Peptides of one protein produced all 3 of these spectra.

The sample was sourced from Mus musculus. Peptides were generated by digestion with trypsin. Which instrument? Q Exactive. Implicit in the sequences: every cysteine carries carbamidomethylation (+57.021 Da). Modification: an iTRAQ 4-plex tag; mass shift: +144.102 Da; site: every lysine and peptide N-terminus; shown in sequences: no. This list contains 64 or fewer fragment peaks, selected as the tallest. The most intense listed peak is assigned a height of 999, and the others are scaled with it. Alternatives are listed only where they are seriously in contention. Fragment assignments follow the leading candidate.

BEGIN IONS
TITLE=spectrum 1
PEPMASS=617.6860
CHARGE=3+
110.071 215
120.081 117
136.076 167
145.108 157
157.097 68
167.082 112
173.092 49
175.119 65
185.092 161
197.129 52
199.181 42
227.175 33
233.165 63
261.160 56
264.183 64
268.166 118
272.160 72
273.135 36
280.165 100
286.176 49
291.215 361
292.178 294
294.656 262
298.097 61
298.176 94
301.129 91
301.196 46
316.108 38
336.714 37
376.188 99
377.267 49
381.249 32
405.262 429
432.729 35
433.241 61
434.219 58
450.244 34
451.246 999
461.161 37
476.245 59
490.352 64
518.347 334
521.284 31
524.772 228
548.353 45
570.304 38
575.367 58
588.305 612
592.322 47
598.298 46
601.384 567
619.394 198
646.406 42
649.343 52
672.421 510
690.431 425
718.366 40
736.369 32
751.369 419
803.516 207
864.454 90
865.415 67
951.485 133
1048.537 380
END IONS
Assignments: y1 +K = 291.215, y2 +C = 451.246, y3 +H = 588.305, y3²⁺ = 294.656, y4 +Y = 751.369, y4²⁺ = 376.188, y5 +I = 864.454, y5²⁺ = 432.729, y6 +S = 951.485, y6²⁺ = 476.245, y7 +P = 1048.537, y7²⁺ = 524.772, b1 +F = 292.178, b2 +I = 405.262, b3 +I = 518.347, b4 +T = 619.394, b5 +A = 690.431, b6 +L = 803.516, y2-NH3 = 434.219, b4-H2O = 601.384, b5-H2O = 672.421, a1 = 264.183, a2 = 377.267, a3 = 490.352, int(PS-CO) = 157.097, int(PS-H2O) = 167.082, int(TA) = 173.092, int(PS) = 185.092, int(II-CO) = 199.181, int(II) = 227.175, int(ITA-H2O) = 268.166, int(YH-CO) = 273.135, int(LPS-H2O) = 280.165, int(ITA) = 286.176, int(HC) = 298.097, int(LPS) = 298.176, int(YH) = 301.129, int(YHC) = 461.161, int(PSIYH) = 598.298, H immonium = 110.071, F immonium = 120.081, Y immonium = 136.076, tag ion = 145.108
Sequences that fit:
1. FIITALPSIYHCK [high]

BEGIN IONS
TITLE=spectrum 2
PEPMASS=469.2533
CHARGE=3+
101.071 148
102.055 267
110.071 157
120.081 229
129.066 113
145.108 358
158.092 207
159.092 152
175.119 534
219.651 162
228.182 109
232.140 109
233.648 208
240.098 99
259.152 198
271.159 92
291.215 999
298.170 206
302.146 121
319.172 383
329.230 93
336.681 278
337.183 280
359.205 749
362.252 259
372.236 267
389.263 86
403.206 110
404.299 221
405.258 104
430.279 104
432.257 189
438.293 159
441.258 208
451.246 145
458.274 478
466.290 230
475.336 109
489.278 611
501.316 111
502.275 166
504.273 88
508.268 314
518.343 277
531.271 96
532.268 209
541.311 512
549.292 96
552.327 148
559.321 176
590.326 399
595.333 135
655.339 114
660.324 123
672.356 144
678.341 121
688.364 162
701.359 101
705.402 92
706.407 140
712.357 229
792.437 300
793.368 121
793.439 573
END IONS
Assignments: y1 +R = 175.119, y2 +G = 232.140, y3 +S = 319.172, y4 +L = 432.257, y5 +G = 489.278, y6 +T = 590.326, b2 +VD = 359.205, b3 +V = 458.274, b4 +T = 559.321, b5 +E = 688.364, y1-NH3 = 158.092, y3-NH3 = 302.146, y7-NH3 = 701.359, b4-H2O = 541.311, a3 = 430.279, Q immonium = 101.071, E immonium = 102.055, tag ion = 145.108
Sequences that fit:
1. VDVTEQTGLSGR [high]

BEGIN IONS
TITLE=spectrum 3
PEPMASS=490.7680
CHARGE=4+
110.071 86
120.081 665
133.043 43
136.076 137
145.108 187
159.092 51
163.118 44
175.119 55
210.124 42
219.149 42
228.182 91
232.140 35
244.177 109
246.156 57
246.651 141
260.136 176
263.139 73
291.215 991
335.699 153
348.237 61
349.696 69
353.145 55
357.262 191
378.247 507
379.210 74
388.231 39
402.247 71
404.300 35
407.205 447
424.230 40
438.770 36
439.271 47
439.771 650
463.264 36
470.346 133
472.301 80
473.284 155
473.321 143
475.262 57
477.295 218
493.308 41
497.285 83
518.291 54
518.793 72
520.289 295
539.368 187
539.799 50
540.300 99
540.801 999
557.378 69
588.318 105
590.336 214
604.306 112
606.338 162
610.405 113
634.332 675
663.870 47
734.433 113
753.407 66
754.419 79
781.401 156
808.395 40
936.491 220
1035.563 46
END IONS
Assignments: y1 +K = 291.215, y2 +W = 477.295, y3 +E = 606.338, y4²⁺ +K = 439.771, y5²⁺ +D = 497.285, y6²⁺ +S = 540.801, y7²⁺ +V = 590.336, y8²⁺ +F = 663.870, b1 +D = 260.136, b2 +F = 407.205, b3 +I = 520.289, b4 +N = 634.332, b5 +F = 781.401, a1 = 232.140, a2 = 379.210, a5 = 753.407, int(DK) = 388.231, int(KE) = 402.247, int(SDK) = 475.262, int(SDKE) = 604.306, F immonium = 120.081, W immonium = 159.092, tag ion = 145.108
Sequences that fit:
1. DFINFVSDKEWK [high]

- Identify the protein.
  Thioredoxin-related transmembrane protein 1 (Tmx1, Q8VBT0).

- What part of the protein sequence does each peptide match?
  VDVTEQTGLSGR (83-94), FIITALPSIYHCK (95-107), DFINFVSDKEWK (122-133).

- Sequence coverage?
  37 of 278 residues; coverage 13%.